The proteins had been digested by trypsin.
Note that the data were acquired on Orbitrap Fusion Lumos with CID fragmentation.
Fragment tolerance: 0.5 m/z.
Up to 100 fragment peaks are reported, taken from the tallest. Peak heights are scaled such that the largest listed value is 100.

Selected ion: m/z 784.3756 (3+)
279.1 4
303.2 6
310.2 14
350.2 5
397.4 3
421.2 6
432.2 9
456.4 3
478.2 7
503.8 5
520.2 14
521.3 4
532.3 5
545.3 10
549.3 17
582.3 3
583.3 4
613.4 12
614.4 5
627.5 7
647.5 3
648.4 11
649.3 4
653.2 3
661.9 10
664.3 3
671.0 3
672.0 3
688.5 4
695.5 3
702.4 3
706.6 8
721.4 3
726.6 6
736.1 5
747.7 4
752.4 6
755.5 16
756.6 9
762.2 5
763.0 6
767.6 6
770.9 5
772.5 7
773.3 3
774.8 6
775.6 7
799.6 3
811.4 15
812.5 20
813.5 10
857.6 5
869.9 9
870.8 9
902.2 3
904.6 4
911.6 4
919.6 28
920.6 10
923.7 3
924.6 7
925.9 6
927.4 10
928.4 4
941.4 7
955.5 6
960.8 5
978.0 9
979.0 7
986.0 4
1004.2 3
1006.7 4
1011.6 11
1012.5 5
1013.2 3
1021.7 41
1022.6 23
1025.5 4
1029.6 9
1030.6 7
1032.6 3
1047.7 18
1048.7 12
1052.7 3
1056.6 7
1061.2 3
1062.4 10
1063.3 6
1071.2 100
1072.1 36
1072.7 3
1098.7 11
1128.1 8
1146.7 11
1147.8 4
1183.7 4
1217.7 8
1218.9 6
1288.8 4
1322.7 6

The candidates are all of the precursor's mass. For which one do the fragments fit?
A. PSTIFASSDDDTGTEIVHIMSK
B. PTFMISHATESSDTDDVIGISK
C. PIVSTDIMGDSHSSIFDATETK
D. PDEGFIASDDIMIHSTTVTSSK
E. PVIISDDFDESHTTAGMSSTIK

C = PIVSTDIMGDSHSSIFDATETK.

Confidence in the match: 99%
Peaks accounted for: 310.2: b3; 397.4: b4; 478.2: y4; 532.3: y5-NH3; 549.3: y5; 613.4: b6; 614.4: b6 isotope; 661.9: y12(2+) or b13-H2O(2+); 664.3: y6; 726.6: b7; 770.9: b15(2+); 811.4: y7; 857.6: b8; 869.9: y16(2+); 924.6: y8; 927.4: y17(2+); 978.0: y18(2+); 1011.6: y9; 1012.5: y9 isotope; 1021.7: y19(2+); 1029.6: b10; 1030.6: b10 isotope; 1071.2: y20(2+); 1098.7: y10; 1322.7: y12